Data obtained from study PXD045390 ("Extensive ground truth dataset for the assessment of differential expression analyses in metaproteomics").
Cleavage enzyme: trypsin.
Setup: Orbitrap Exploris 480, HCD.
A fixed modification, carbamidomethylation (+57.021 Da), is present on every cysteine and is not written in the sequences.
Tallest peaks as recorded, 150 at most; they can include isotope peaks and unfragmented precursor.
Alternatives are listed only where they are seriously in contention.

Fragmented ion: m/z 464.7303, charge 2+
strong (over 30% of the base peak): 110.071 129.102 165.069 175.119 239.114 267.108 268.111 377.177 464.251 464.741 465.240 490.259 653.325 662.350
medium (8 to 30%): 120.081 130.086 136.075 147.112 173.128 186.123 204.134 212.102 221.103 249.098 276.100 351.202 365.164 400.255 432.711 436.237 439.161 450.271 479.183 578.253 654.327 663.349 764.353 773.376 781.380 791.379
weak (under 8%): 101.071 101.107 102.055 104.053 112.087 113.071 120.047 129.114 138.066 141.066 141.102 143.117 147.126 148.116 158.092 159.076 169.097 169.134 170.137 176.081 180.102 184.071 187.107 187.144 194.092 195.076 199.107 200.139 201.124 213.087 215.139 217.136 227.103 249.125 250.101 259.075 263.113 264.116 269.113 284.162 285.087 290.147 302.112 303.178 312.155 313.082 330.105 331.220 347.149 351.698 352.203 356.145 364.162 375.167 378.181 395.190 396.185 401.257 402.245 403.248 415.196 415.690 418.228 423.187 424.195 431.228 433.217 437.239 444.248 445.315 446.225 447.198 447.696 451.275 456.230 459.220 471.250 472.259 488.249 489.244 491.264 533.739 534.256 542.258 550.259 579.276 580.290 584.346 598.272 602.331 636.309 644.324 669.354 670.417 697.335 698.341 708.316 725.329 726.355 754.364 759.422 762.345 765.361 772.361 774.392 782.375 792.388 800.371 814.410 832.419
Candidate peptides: {"HEPDVFGK": "99%"}
Precursor error: +1.1 ppm
Share of listed intensity explained: 40%
Bond coverage: 6 of 7
Observed mass: 927.446 Da
Peaks accounted for: 267.108 (b2+); 662.350 (y6+); 110.071 (immonium H); 129.102 (y1-H2O+); 239.114 (a2+); 268.111 (b2+ isotope); 204.134 (y2+); 249.098 (b2-H2O+); 147.112 (y1+); 120.081 (immonium F); 663.349 (y6+ isotope); 351.202 (y3+); 130.086 (y1-NH3+); 450.271 (y4+); 578.253 (b5+); 186.123 (y2-H2O+); 773.376 (y7-H2O+); 479.183 (b4+); 725.329 (b6+); 250.101 (b2-H2O+ isotope); 312.155 (int(PDV)); 227.103 (int(EP)); 213.087 (int(PD)); 102.055 (immonium E); 269.113 (b2+ 2nd isotope); 199.107 (int(EP-CO)); 459.220 (int(PDVF)); 451.275 (y4+ isotope); 550.259 (a5+); 364.162 (b3+); 101.107 (immonium K); 187.107 (y2-NH3+); 352.203 (y3+ isotope); 148.116 (y1+ isotope)
Probably co-isolated: M[Oxidation]QYLSDR, charge 2, m/z 464.71; its peaks: 175.119 (y1+); 276.100 (b2+); 290.147 (y2+); 377.177 (y3+); 439.161 (b3+); 490.259 (y4+); 653.325 (y5+); 781.380 (y6+)